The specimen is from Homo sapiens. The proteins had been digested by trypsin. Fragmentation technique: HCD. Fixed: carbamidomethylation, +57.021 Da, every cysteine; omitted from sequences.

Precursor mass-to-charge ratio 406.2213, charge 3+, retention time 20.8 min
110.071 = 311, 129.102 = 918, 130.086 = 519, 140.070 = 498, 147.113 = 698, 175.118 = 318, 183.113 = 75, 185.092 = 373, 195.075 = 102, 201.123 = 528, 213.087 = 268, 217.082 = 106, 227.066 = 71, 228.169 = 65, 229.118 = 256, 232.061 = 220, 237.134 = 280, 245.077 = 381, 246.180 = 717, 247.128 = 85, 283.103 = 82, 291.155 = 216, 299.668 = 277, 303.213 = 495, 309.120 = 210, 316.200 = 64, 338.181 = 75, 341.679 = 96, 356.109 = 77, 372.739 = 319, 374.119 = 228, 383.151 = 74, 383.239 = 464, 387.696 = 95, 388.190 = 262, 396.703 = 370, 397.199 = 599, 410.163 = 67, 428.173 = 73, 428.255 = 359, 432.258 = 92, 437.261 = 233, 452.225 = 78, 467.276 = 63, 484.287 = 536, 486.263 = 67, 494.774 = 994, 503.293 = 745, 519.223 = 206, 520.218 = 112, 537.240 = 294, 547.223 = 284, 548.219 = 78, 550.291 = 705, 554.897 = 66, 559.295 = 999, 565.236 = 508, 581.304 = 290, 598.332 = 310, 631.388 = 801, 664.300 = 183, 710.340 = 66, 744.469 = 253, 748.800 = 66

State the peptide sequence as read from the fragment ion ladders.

From precursor m/z 406.2213 and charge 3+, the neutral mass comes to 1215.642 Da.

The y-ion series, read from the C-terminus, with a start of 19.018 (water plus a proton):
y1 175.118: +156.100 = R
y2 303.213: +128.095 = K
y3 432.258: +129.045 = E
y4 503.293: +71.035 = A
y5 631.388: +128.095 = K
y6 744.469: +113.081 = L/I
Mass difference, last y ion to MH+: 472.18 = an unassigned stretch

What the steps support is [gap 472.18]LKAEKR; they leave the rest open. I and L are not distinguished.

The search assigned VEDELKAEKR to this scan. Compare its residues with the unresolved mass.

472.18 = VEDE (calculated 472.181)
Total: 1215.646 Da calculated, 1215.642 Da from the precursor.

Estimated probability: 0.99
Annotation: [(175.118, "y1 +R"), (303.213, "y2 +K"), (432.258, "y3 +E"), (503.293, "y4 +A"), (631.388, "y5 +K"), (316.200, "y5^2+"), (744.469, "y6 +L"), (372.739, "y6^2+"), (437.261, "y7^2+ +E"), (494.774, "y8^2+ +D"), (559.295, "y9^2+ +E"), (229.118, "b2 +VE"), (486.263, "y4-NH3"), (428.255, "y7-H2O^2+"), (550.291, "y9-H2O^2+"), (201.123, "a2"), (356.109, "EDE-H2O internal"), (374.119, "EDE internal")]